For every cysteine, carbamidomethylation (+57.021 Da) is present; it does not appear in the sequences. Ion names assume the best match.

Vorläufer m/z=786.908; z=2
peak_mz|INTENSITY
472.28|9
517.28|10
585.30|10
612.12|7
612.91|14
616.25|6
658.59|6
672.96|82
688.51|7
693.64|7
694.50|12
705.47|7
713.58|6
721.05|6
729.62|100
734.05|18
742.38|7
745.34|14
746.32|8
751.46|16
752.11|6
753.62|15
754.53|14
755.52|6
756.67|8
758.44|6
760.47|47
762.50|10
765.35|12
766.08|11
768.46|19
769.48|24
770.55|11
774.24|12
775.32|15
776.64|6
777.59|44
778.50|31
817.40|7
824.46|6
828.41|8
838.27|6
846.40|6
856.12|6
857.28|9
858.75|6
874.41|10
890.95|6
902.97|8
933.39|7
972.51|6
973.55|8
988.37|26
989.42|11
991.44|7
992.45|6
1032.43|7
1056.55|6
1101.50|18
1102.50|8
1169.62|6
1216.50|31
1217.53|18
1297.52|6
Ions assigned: y4+ at 517.28; y5+ at 616.25; y6+ at 745.34; y7+ at 874.41; y8+ at 988.37; y9+ at 1101.50; y10+ at 1216.50; y11++ at 672.96; y12++ at 729.62; b4+ at 472.28; b5+ at 585.30; b7+ at 828.41; b9+ at 1056.55; b10+ at 1169.62; b11+ at 1297.52; y7-NH3+ at 857.28; p-H2O++ at 777.59; y6+ 13C at 746.32; y8+ 13C at 989.42; y9+ 13C at 1102.50; y10+ 13C at 1217.53
Peptide call: DIKDINEEVLQEK
Est. probability: 99%
Other candidates: -
Chemical formula: C67H113N17O26
Monoisotopic mass: 1571.8043 Da
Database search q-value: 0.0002
Measured neutral mass: 1571.801 Da

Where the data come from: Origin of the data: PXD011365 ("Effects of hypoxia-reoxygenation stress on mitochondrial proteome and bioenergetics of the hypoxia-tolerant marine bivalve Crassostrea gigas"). The sample analysed here came from Magallana gigas. Gill mitochondria isolated; total proteins separated by 1D PAGE and in-gel trypsin digested (LTQ Orbitrap Classic), or phosphoproteins enriched with Pro-Q Diamond, short 1D PAGE cleanup, in-gel digestion, StageTips; C18 nanoLC, data-dependent CID MS/MS on LTQ Orbitrap Velos. Conditions of this sample: material: gill mitochondria; extract: phosphoprotein-enriched mitochondrial proteins. The protease used was trypsin. Fragments were measured at unit resolution, so match them within 0.5 m/z.